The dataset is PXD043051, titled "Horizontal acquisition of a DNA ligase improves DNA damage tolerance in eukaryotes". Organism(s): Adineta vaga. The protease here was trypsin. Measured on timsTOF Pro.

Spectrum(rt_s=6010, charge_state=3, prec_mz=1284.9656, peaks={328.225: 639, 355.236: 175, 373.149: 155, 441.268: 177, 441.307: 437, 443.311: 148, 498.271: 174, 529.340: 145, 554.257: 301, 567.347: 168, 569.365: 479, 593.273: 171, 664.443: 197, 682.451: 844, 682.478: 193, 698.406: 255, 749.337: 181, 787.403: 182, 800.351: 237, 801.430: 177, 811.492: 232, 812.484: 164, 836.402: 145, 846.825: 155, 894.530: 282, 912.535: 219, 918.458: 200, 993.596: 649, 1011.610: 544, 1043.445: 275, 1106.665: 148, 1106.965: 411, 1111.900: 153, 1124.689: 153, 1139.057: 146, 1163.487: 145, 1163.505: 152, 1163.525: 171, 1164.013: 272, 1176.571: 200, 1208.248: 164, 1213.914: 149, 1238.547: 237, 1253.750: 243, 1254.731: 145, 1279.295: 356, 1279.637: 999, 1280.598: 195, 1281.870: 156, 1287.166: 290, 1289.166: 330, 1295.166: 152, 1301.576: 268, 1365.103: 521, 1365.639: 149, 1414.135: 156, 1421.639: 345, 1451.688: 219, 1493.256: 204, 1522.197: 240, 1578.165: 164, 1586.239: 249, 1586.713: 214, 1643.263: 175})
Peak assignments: y4 = 554.257; y12(2+) = 749.337; y18(2+) = 1106.965; y19(2+) +I = 1163.505; y22(2+) +QQF = 1365.103; y23(2+) +L = 1421.639; y26(2+) +ETV = 1586.239; b3 +TLL = 328.225; b4 +L = 441.307; b5 +Q = 569.365; b6 +L = 682.451; b7 +E = 811.492; b8 +T = 912.535; b9 +V = 1011.610; b10 +L = 1124.689; b6-H2O = 664.443; b8-H2O = 894.530; b9-H2O = 993.596; b10-H2O = 1106.665; parent-NH3(3+) = 1279.295; int(LLQ) = 355.236; y19(2+) isotope = 1164.013; parent-NH3(3+) isotope = 1279.637
Assignment: TLLLQLETVLQQFIQNDEQTSHQFQAMNSYER
Confidence in the match: high, 90%
Formula: C168H262N46O56S | Calculated mass: 3851.8789 Da | Error: -1.0 ppm | Cleavages seen: 12 of 31 | Order not fixed by the main ion series: T1-L3, Q11-F13, Q15-T20, S21-N28, S29-R32